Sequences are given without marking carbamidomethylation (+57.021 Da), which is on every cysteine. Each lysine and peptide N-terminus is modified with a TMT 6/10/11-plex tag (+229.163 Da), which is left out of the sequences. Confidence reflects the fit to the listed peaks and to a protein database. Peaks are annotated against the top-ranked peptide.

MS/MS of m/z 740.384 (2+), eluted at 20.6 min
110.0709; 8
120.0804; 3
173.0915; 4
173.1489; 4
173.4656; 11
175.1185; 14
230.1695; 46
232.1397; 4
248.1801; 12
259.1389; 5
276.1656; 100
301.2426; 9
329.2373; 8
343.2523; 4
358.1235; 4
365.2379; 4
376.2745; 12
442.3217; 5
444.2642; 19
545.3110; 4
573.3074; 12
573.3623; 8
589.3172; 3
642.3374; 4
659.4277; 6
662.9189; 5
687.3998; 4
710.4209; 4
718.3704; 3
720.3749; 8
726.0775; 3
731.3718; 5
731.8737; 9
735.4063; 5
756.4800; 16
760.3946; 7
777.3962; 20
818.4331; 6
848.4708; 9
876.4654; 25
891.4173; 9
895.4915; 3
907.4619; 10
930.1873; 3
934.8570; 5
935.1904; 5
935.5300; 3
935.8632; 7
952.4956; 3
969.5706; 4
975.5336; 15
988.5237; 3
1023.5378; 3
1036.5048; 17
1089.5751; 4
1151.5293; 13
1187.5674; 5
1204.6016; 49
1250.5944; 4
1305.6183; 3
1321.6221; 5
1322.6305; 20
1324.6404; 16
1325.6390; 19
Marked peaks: 175.1185 is y1+ +R, 276.1656 is y2+ +T, 760.3946 is y7+, 907.4619 is y8+ +F, 1036.5048 is y9+ +E, 1151.5293 is y10+ +D, 329.2373 is b1+ +V, 444.2642 is b2+ +D, 573.3074 is b3+ +E, 720.3749 is b4+ +F, 777.3962 is b5+ +G, 876.4654 is b6+ +V, 975.5336 is b7+ +V, 1089.5751 is b8+ +N, 1204.6016 is b9+ +D, 259.1389 is y2-NH3+, 1187.5674 is b9-NH3+, 301.2426 is a1+, 545.3110 is a3+, 848.4708 is a6+, 731.3718 is p-H2O++, 731.8737 is p-NH3++, 120.0804 is imm. F, 230.1695 is tag ion
Best match: VDEFGVVNDTR (firm)
Elemental formula: C61[13C]4H103N16[15N]O22 | Backbone bonds with an ion: 10 of 10 | Protein: Bromo domain-containing protein (CTHT_0015200, G0S1X6) | Position in protein: 1073-1083 | Taxon: Chaetomium thermophilum | Observed mass: 1478.753 Da | Residues whose order the peaks leave open: none

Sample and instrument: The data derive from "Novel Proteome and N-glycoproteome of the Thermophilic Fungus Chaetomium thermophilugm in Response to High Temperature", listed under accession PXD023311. Species sampled: Thermochaetoides thermophila. Experimental condition: strain: CGMCC 3.17990; material: mycelium; medium: CCM medium; time: 3 days growth; temperature: 30, 50 and 55 °C mixed in one TMT set; fraction: 5. The proteins underwent trypsin digestion. How were the spectra acquired? On Q Exactive Plus, using HCD.